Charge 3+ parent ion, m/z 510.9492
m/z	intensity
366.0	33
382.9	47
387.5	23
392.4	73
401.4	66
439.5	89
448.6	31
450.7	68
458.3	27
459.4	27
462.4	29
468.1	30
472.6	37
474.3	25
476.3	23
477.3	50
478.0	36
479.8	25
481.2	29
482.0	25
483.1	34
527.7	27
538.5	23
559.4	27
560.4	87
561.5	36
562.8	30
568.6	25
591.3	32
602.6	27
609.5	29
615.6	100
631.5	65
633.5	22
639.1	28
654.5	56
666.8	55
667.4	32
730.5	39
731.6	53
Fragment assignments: 366.0 -> y7²⁺, 401.4 -> b7²⁺, 439.5 -> y8²⁺, 450.7 -> b8²⁺, 560.4 -> y5, 561.5 -> y5 iso1, 631.5 -> y6, 654.5 -> b6, 730.5 -> y7
Potential peptides: {"ERGTPIM[Oxidation]VAAQTLK": "highly likely"}
Chemical formula: C65H115N19O21S | Matched intensity: 33% | Backbone bonds with an ion: 4 of 13 | Protein: Ribose 1,5-bisphosphate isomerase (HVO_0966, D4GV73) | Protein positions: 222-235 | Protein's organism: Haloferax volcanii | Neutral mass: 1529.826 Da | Order not fixed by the main ion series: E1-I6, A10-K14

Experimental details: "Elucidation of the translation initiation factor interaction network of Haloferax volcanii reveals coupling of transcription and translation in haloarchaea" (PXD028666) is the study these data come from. Biological source: Haloferax volcanii. Sample conditions: material: cytoplasmic extract, nickel affinity eluate; extract: His6-tag co-affinity isolation, tryptic digest. Protease: trypsin. The instrument in this experiment was LTQ Orbitrap Velos; ions were fragmented by CID. Fragment tolerance: 0.5 m/z.